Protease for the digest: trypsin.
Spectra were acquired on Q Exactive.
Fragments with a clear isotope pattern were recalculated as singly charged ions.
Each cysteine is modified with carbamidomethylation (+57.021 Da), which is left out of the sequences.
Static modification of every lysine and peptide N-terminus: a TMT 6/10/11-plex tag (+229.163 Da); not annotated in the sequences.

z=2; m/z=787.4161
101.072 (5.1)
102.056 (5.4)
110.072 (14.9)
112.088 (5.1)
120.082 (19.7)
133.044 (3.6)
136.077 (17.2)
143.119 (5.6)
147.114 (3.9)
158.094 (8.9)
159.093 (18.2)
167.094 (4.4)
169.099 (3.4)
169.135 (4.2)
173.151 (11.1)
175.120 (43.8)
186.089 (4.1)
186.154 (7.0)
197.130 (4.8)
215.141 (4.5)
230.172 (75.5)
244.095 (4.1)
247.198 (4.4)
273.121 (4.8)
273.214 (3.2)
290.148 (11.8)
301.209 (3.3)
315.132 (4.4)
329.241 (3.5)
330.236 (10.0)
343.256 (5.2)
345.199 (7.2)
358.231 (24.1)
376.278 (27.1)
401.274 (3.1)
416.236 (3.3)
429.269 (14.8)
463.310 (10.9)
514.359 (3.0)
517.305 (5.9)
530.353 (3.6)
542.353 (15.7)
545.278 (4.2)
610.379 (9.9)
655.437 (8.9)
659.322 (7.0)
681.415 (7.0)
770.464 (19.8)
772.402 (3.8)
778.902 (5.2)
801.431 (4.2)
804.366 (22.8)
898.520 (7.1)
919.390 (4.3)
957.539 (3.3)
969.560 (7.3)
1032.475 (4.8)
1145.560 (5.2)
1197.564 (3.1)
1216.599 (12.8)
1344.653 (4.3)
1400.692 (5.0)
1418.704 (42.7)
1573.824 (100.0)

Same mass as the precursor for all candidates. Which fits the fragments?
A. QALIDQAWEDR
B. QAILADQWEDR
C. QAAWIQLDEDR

Selected: A, QALIDQAWEDR. Series b and y, matched ions: 14 for A, 11 for B and 6 for C.

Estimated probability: 99%
Peaks accounted for: 101.072 immonium Q, 102.056 immonium E, 112.088 immonium R-NH3, 158.094 y1-NH3, 159.093 immonium W, 175.120 y1, 230.172 intact tag, 273.121 y2-NH3, 290.148 y2, 315.132 internal DQA, 330.236 a1, 358.231 b1, 401.274 a2, 429.269 b2, 514.359 a3, 542.353 b3, 655.437 b4, 770.464 b5, 778.902 prec-NH3 2+, 804.366 y6, 898.520 b6, 919.390 y7, 969.560 b7, 1032.475 y8, 1145.560 y9, 1216.599 y10, 1573.824 prec